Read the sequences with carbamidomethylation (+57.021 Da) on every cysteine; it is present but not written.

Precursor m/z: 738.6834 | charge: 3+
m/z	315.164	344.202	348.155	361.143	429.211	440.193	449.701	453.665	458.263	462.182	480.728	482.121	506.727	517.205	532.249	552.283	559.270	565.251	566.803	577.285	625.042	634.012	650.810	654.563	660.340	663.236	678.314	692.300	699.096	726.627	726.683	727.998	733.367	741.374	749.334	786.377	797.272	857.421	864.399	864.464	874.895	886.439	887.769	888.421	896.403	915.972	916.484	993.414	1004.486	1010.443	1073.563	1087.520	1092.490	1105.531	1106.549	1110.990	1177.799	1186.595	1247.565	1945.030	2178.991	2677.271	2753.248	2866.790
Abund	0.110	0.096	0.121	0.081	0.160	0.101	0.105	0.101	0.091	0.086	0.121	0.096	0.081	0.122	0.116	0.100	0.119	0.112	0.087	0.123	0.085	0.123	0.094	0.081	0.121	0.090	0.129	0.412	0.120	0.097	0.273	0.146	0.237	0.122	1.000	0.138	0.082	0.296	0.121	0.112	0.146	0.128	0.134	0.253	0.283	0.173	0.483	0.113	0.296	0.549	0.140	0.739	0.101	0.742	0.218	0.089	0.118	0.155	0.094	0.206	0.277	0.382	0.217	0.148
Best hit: K(+27.99)LYHSEAFTVNFGDTEEAK
Estimated confidence: medium, 80%
Next best: KLYHS(+27.99)EAFTVNFGDTEEAK (very low, 5%)
These differ only in where the modification sits.
Species: Homo sapiens | Measured neutral mass: 2213.028 Da
Ions assigned (best match):
EAF internal	348.155
b7^2	429.211
y8-NH3^2	440.193
YHSE internal	517.205
y5-H2O	559.270
y5	577.285
b12^2	733.367
y7	749.334
b6	786.377
b7	857.421
y8	896.403
y9-NH3	993.414
b8	1004.486
y9	1010.443
b9-H2O	1087.520
y10-NH3	1092.490
b9	1105.531
b10-H2O	1186.595

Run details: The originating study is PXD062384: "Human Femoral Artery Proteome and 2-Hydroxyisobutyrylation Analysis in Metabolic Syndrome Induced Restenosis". The sample analysed here came from Homo sapiens. Proteins were digested with trypsin. What were the spectra measured on? timsTOF Pro. The software merged each recognised isotope cluster into one peak at charge 1.